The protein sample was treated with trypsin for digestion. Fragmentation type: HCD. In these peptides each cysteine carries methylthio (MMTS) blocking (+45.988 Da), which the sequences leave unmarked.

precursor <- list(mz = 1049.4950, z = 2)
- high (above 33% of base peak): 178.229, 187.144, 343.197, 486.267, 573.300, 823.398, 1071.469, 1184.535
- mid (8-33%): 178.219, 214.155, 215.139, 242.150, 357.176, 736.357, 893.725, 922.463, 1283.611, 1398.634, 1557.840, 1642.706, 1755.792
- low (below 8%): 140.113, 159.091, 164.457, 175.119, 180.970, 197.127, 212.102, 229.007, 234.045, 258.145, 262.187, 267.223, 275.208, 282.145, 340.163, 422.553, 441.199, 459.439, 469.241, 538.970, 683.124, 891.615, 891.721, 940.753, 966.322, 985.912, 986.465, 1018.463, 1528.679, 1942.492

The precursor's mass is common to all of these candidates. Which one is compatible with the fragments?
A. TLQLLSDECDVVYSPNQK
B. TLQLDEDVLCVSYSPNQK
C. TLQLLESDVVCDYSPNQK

It is B, TLQLDEDVLCVSYSPNQK. Matches among the b and y ions: 7 for A, 12 for B and 7 for C.

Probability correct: 99%
Peak annotations:
y4	486.267
y7	823.398
y5	573.300
a2	187.144
y10	1184.535
b3	343.197
int LQ	242.150
b2	215.139
y8	922.463
y14	1642.706
y11	1283.611
y6	736.357
int QLD	357.176
int LQ-CO	214.155
y15	1755.792
y12	1398.634
int PNQ	340.163
y2-NH3	258.145
y4-NH3	469.241
int PN	212.102
b2-H2O	197.127